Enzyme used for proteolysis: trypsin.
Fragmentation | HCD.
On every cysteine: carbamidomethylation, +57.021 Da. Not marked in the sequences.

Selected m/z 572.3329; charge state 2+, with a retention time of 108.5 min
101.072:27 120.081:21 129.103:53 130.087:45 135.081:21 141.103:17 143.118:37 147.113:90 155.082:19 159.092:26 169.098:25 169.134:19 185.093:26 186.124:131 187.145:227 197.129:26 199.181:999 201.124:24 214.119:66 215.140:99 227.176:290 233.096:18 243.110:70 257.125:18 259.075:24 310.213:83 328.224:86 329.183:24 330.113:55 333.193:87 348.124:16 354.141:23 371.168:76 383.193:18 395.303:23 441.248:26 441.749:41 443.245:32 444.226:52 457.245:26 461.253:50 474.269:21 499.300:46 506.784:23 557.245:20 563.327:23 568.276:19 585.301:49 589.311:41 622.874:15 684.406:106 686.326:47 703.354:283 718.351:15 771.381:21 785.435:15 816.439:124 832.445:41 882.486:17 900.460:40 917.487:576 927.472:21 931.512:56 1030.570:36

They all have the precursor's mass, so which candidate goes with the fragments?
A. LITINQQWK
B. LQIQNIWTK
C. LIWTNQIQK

Choose A, LITINQQWK.

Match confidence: near certain, 99%
Identified fragments:
mz,ion
101.07,immonium Q
129.10,y1-H2O
130.09,y1-NH3
147.11,y1
159.09,immonium W
187.15,internal IT-CO
197.13,internal IT-H2O
199.18,a2
215.14,internal IT
227.18,b2
243.11,internal NQ
257.13,internal QQ
310.21,b3-H2O
328.22,b3
329.18,internal TIN
333.19,y2
371.17,internal NQQ
444.23,y3-NH3
457.25,internal TINQ
461.25,y3
506.78,y8-H2O++
557.25,internal NQQW
563.33,parent-H2O++
589.31,y4
686.33,y5-NH3
703.35,y5
816.44,y6
900.46,y7-NH3
917.49,y7
1030.57,y8